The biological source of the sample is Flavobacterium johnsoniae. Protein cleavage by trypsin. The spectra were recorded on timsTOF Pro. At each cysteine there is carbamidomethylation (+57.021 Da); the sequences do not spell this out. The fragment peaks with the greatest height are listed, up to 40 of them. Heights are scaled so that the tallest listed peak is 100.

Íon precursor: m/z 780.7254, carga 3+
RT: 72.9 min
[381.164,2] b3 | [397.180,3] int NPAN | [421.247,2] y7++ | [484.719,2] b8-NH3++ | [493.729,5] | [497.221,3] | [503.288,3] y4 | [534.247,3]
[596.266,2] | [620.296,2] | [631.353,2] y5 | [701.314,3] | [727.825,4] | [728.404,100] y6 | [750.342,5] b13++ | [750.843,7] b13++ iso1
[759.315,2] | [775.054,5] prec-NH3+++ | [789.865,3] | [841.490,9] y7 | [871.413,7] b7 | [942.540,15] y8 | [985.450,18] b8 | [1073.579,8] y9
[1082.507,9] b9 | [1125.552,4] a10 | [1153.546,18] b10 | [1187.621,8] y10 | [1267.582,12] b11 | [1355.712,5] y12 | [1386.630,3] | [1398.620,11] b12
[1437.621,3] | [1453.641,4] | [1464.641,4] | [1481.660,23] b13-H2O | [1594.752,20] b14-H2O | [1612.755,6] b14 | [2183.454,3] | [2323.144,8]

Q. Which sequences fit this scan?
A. GWHVDYINPANMTIPQTNLR (secure, 99%)

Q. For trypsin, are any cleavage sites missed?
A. There are none.

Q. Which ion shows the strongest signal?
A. That peak, m/z 728.404, is y6: the last 6 residues (PQTNLR), charge 1+.

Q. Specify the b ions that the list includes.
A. b3, b7, b8, b9, b10, b11, b12, b13 and b14.

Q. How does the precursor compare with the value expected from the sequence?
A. The calculated m/z equals 780.7233; accordingly, the error equals +2.7 ppm.